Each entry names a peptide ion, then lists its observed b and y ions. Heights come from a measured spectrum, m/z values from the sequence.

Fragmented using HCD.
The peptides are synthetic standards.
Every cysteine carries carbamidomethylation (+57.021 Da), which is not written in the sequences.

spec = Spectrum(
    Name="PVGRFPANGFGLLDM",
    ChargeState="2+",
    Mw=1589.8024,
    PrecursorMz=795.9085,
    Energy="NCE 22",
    data=[(150.058, 0.04, "y(1)"), (197.128, 0.05, "b(2)"), (265.085, 0.08, "y(2)"), (378.169, 0.12, "y(3)"), (410.251, 0.04, "b(4)"), (522.275, 0.02, "b(10)^2"), (548.275, 0.05, "y(5)"), (550.785, 0.19, "b(11)^2"), (557.319, 0.13, "b(5)"), (607.327, 0.53, "b(12)^2"), (663.870, 0.60, "b(13)^2"), (697.848, 0.04, "y(13)^2"), (721.383, 1.00, "b(14)^2"), (725.409, 0.08, "b(7)"), (747.382, 0.02, "y(14)^2"), (752.365, 0.07, "y(7)"), (839.452, 0.11, "b(8)"), (866.408, 0.03, "y(8)"), (896.474, 0.05, "b(9)"), (1034.498, 0.09, "y(10)"), (1043.542, 0.16, "b(10)"), (1100.564, 0.08, "b(11)"), (1181.566, 0.03, "y(11)"), (1213.648, 0.14, "b(12)"), (1326.732, 0.03, "b(13)"), (1394.688, 0.08, "y(13)")]
)

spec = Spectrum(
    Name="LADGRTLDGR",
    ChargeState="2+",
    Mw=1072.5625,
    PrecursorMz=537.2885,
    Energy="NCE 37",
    data=[(175.119, 0.08, "y(1)"), (185.128, 0.06, "b(2)"), (232.140, 1.00, "y(2)"), (300.155, 0.01, "b(3)"), (347.167, 0.02, "y(3)"), (387.714, 0.60, "y(7)^2"), (445.228, 0.03, "y(8)^2"), (460.251, 0.03, "y(4)"), (480.746, 0.02, "y(9)^2"), (513.278, 0.03, "b(5)"), (561.299, 0.10, "y(5)"), (614.326, 0.01, "b(6)"), (727.410, 0.02, "b(7)"), (842.437, 0.44, "b(8)"), (899.458, 0.02, "b(9)")]
)

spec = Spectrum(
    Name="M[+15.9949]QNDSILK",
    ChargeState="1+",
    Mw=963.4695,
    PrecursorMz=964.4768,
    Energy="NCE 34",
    data=[(147.113, 0.16, "y(1)"), (260.197, 0.55, "y(2)"), (276.101, 0.86, "b(2)"), (373.281, 0.29, "y(3)"), (390.144, 0.31, "b(3)"), (460.313, 1.00, "y(4)"), (505.171, 0.80, "b(4)"), (575.340, 0.36, "y(5)"), (592.203, 0.82, "b(5)"), (689.383, 0.67, "y(6)"), (705.287, 0.17, "b(6)"), (817.441, 0.20, "y(7)"), (818.371, 0.07, "b(7)")]
)

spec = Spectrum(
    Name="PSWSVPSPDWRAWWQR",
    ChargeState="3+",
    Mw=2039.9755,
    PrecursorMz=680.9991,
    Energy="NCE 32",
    data=[(175.119, 0.06, "y(1)"), (185.092, 0.13, "b(2)"), (371.171, 0.03, "b(3)"), (458.203, 0.05, "b(4)"), (544.780, 0.50, "y(7)^2"), (557.272, 0.02, "b(5)"), (650.820, 0.03, "y(9)^2"), (675.336, 0.02, "y(4)"), (694.336, 0.02, "y(10)^2"), (741.357, 0.01, "b(7)"), (742.863, 1.00, "y(11)^2"), (746.373, 0.02, "y(5)"), (792.397, 0.15, "y(12)^2"), (835.913, 0.36, "y(13)^2"), (928.953, 0.26, "y(14)^2"), (972.469, 0.28, "y(15)^2"), (1088.554, 0.03, "y(7)")]
)

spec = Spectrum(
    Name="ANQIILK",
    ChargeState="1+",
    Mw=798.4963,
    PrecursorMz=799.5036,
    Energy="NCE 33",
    data=[(147.113, 0.09, "y(1)"), (186.087, 0.10, "b(2)"), (260.197, 0.10, "y(2)"), (314.146, 1.00, "b(3)"), (373.281, 0.21, "y(3)"), (427.230, 0.69, "b(4)"), (486.365, 0.09, "y(4)"), (540.314, 0.19, "b(5)"), (614.424, 0.03, "y(5)"), (653.398, 0.03, "b(6)")]
)

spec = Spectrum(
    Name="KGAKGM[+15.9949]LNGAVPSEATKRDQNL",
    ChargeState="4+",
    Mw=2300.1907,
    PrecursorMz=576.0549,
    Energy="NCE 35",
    data=[(132.102, 0.05, "y(1)"), (246.145, 0.03, "y(2)"), (257.161, 0.03, "b(3)"), (295.160, 0.01, "b(6)^2"), (351.702, 0.04, "b(7)^2"), (374.203, 0.03, "y(3)"), (385.256, 0.03, "b(4)"), (387.217, 0.02, "y(6)^2"), (420.218, 0.05, "y(11)^3"), (437.741, 0.05, "y(7)^2"), (442.277, 0.01, "b(5)"), (473.259, 0.21, "y(8)^2"), (537.781, 0.04, "y(9)^2"), (581.297, 0.08, "y(10)^2"), (589.313, 0.04, "b(6)"), (629.823, 1.00, "y(11)^2"), (645.331, 0.06, "y(5)"), (679.357, 0.11, "y(12)^2"), (702.397, 0.03, "b(7)"), (714.876, 0.04, "y(13)^2"), (725.039, 0.01, "y(21)^3"), (743.386, 0.28, "y(14)^2"), (773.426, 0.07, "y(6)"), (800.408, 0.01, "y(15)^2"), (874.474, 0.10, "y(7)"), (945.511, 0.11, "y(8)"), (1074.554, 0.03, "y(9)"), (1161.586, 0.04, "y(10)"), (1258.639, 0.14, "y(11)")]
)

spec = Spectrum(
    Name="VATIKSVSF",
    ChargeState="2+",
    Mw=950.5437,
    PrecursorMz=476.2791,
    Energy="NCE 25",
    data=[(166.086, 0.53, "y(1)"), (171.113, 0.71, "b(2)"), (253.118, 0.40, "y(2)"), (272.160, 0.12, "b(3)"), (385.245, 0.04, "b(4)"), (391.226, 0.13, "y(7)^2"), (393.740, 0.02, "b(8)^2"), (426.745, 0.02, "y(8)^2"), (439.219, 0.01, "y(4)"), (513.340, 0.01, "b(5)"), (567.314, 0.33, "y(5)"), (600.372, 0.08, "b(6)"), (680.398, 0.22, "y(6)"), (699.440, 0.08, "b(7)"), (781.445, 1.00, "y(7)"), (786.472, 0.18, "b(8)"), (852.483, 0.33, "y(8)")]
)

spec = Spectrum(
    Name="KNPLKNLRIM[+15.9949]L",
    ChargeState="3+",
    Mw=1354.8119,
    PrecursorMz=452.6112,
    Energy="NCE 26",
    data=[(132.102, 0.17, "y(1)"), (243.145, 0.12, "b(2)"), (279.137, 0.09, "y(2)"), (291.192, 0.04, "b(5)^2"), (340.198, 0.06, "b(3)"), (348.214, 0.07, "b(6)^2"), (388.228, 0.06, "y(6)^2"), (392.221, 0.05, "y(3)"), (404.756, 0.02, "b(7)^2"), (453.282, 0.90, "b(4)"), (482.806, 0.11, "b(8)^2"), (508.818, 0.06, "y(8)^2"), (539.348, 0.05, "b(9)^2"), (548.323, 0.23, "y(4)"), (557.344, 1.00, "y(9)^2"), (581.377, 0.17, "b(5)"), (612.866, 0.27, "b(10)^2"), (614.366, 0.52, "y(10)^2"), (661.407, 0.25, "y(5)"), (775.449, 0.43, "y(6)"), (903.544, 0.11, "y(7)"), (1016.628, 0.02, "y(8)")]
)

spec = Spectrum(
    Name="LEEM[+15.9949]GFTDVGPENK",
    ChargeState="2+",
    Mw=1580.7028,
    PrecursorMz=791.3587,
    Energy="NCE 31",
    data=[(147.113, 0.12, "y(1)"), (243.134, 0.48, "b(2)"), (261.156, 0.26, "y(2)"), (372.177, 0.26, "b(3)"), (390.198, 0.04, "y(3)"), (487.251, 0.43, "y(4)"), (519.212, 0.05, "b(4)"), (544.273, 1.00, "y(5)"), (576.233, 0.03, "b(5)"), (605.774, 0.03, "y(11)^2"), (643.341, 0.48, "y(6)"), (670.295, 0.03, "y(12)^2"), (723.302, 0.04, "b(6)"), (758.368, 0.34, "y(7)"), (859.416, 0.58, "y(8)"), (939.376, 0.04, "b(8)"), (1006.484, 0.16, "y(9)"), (1038.445, 0.02, "b(9)"), (1063.505, 0.66, "y(10)"), (1095.466, 0.03, "b(10)"), (1210.541, 0.14, "y(11)"), (1321.562, 0.04, "b(12)"), (1339.583, 0.09, "y(12)")]
)

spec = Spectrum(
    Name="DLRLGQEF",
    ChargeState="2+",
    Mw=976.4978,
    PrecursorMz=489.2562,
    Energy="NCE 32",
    data=[(166.086, 1.00, "y(1)"), (229.118, 0.09, "b(2)"), (295.129, 0.04, "y(2)"), (342.195, 0.04, "b(6)^2"), (375.201, 0.02, "y(6)^2"), (385.219, 0.33, "b(3)"), (406.717, 0.03, "b(7)^2"), (498.303, 0.12, "b(4)"), (555.325, 0.21, "b(5)"), (593.293, 0.01, "y(5)"), (683.383, 0.85, "b(6)"), (749.394, 0.19, "y(6)"), (812.426, 0.73, "b(7)")]
)

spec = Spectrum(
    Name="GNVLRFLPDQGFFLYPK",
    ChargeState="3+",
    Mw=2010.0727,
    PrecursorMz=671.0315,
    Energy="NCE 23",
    data=[(136.074, 0.04, "immonium Y"), (147.113, 0.03, "y(1)"), (172.072, 0.19, "b(2)"), (244.166, 0.29, "y(2)"), (271.140, 0.11, "b(3)"), (334.194, 0.01, "y(5)^2"), (344.200, 0.02, "b(6)^2"), (384.224, 0.02, "b(4)"), (400.742, 0.12, "b(7)^2"), (407.229, 0.19, "y(3)"), (407.729, 0.04, "y(6)^2"), (449.269, 0.04, "b(8)^2"), (500.269, 0.07, "y(8)^2"), (506.782, 0.03, "b(9)^2"), (520.313, 0.10, "y(4)"), (540.325, 0.07, "b(5)"), (570.812, 0.12, "b(10)^2"), (599.322, 0.15, "b(11)^2"), (606.308, 1.00, "y(10)^2"), (662.850, 0.06, "y(11)^2"), (667.381, 0.27, "y(5)"), (672.857, 0.07, "b(12)^2"), (687.394, 0.16, "b(6)"), (746.391, 0.10, "b(13)^2"), (800.478, 0.95, "b(7)"), (802.933, 0.06, "b(14)^2"), (814.450, 0.25, "y(6)"), (870.977, 0.39, "y(14)^2"), (871.471, 0.92, "y(7)"), (884.464, 0.03, "b(15)^2"), (920.511, 0.15, "y(15)^2"), (999.530, 0.10, "y(8)"), (1012.557, 0.12, "b(9)"), (1114.557, 0.09, "y(9)"), (1140.616, 0.03, "b(10)"), (1197.637, 0.05, "b(11)"), (1211.609, 0.35, "y(10)"), (1344.706, 0.01, "b(12)")]
)

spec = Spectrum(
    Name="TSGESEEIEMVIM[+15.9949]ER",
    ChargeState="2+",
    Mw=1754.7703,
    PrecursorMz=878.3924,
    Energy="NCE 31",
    data=[(175.119, 0.17, "y(1)"), (189.087, 0.18, "b(2)"), (246.108, 0.10, "b(3)"), (304.162, 0.13, "y(2)"), (375.151, 0.22, "b(4)"), (451.197, 0.31, "y(3)"), (462.183, 0.04, "b(5)"), (564.281, 0.46, "y(4)"), (591.226, 0.04, "b(6)"), (663.349, 0.36, "y(5)"), (720.268, 0.20, "b(7)"), (784.353, 0.02, "y(13)^2"), (794.390, 0.50, "y(6)"), (833.352, 0.11, "b(8)"), (923.432, 1.00, "y(7)"), (962.395, 0.08, "b(9)"), (1036.517, 0.60, "y(8)"), (1165.559, 0.49, "y(9)"), (1294.602, 0.28, "y(10)"), (1381.634, 0.41, "y(11)"), (1567.698, 0.10, "y(13)")]
)

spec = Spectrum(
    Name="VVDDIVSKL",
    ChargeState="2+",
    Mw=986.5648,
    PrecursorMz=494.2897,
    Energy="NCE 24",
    data=[(132.102, 0.04, "y(1)"), (199.144, 0.42, "b(2)"), (260.197, 0.04, "y(2)"), (314.171, 0.06, "b(3)"), (347.229, 0.09, "y(3)"), (428.742, 0.05, "b(8)^2"), (429.198, 0.05, "b(4)"), (444.755, 0.02, "y(8)^2"), (446.297, 0.12, "y(4)"), (542.282, 0.08, "b(5)"), (559.381, 0.05, "y(5)"), (641.350, 0.04, "b(6)"), (674.408, 0.09, "y(6)"), (728.383, 0.02, "b(7)"), (789.435, 1.00, "y(7)"), (856.477, 0.03, "b(8)"), (888.504, 0.16, "y(8)")]
)

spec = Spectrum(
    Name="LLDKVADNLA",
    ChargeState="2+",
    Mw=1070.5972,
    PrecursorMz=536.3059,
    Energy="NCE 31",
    data=[(203.139, 0.28, "y(2)"), (227.175, 0.27, "b(2)"), (317.182, 0.02, "y(3)"), (342.202, 0.05, "b(3)"), (378.219, 0.03, "b(7)^2"), (435.240, 0.06, "b(8)^2"), (470.297, 0.08, "b(4)"), (491.782, 0.02, "b(9)^2"), (569.366, 0.17, "b(5)"), (640.403, 0.19, "b(6)"), (730.409, 0.03, "y(7)"), (755.430, 0.33, "b(7)"), (845.436, 0.38, "y(8)"), (869.473, 1.00, "b(8)"), (958.520, 0.11, "y(9)"), (982.557, 0.03, "b(9)")]
)